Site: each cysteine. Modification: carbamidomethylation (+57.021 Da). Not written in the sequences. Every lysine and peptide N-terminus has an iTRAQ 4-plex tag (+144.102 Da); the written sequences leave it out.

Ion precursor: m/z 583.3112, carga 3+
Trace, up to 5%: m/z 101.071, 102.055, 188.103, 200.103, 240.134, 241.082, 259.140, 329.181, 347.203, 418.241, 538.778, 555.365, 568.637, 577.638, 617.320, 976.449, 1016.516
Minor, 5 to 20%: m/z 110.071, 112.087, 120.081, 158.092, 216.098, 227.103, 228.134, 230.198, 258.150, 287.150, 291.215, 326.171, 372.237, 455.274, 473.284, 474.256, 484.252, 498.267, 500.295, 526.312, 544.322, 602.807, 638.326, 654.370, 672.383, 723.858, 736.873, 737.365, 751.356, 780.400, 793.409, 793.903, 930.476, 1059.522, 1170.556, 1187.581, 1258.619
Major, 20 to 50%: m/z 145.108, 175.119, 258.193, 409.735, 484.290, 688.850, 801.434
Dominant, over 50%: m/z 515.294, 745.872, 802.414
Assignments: y1 175.119, y3 347.203, y4 418.241, y5 515.294, y5^2+ 258.150, y7^2+ 409.735, y8^2+ 474.256, y9^2+ 538.778, y10^2+ 602.807, y11^2+ 638.326, y12^2+ 688.850, y13^2+ 745.872, b1 258.193, b2 372.237, b3 473.284, b4 544.322, b5 672.383, b9^2+ 617.320, y1-NH3 158.092, y2-NH3 259.140, y5-NH3 498.267, y10-NH3 1187.581, y11-NH3 1258.619, y13-NH3^2+ 737.365, b3-H2O 455.274, b4-H2O 526.312, b5-H2O 654.370, b8-H2O 1059.522, a1 230.198, p-NH3^3+ 577.638, NT-CO internal 188.103, AQ internal 200.103, NT internal 216.098, PAA internal 240.134, Q immonium 101.071, E immonium 102.055, R-NH3 immonium 112.087, F immonium 120.081, whole tag 145.108
Proposed sequence: INTAQEEFRPAATR 0.99
Modifications: only the fixed ones; Chemical formula: C72[13C]3H122N23[15N]O24; Share of listed intensity explained: 66%; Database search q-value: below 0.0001; Protein match: Dynein axonemal heavy chain 8 (Dnah8, Q91XQ0); Location: 3915-3928; Organism: Mus musculus; Precursor neutral mass: 1746.912 Da; Residues whose order the peaks leave open: F8-R9, A12-T13

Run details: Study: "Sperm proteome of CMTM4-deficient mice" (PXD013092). The sample was sourced from Mus musculus. The sample: material: sperm; itraq mix: Cmtm4 knockout and wild type. enzyme=trypsin. The mass spectrometer used for acquisition was Q Exactive.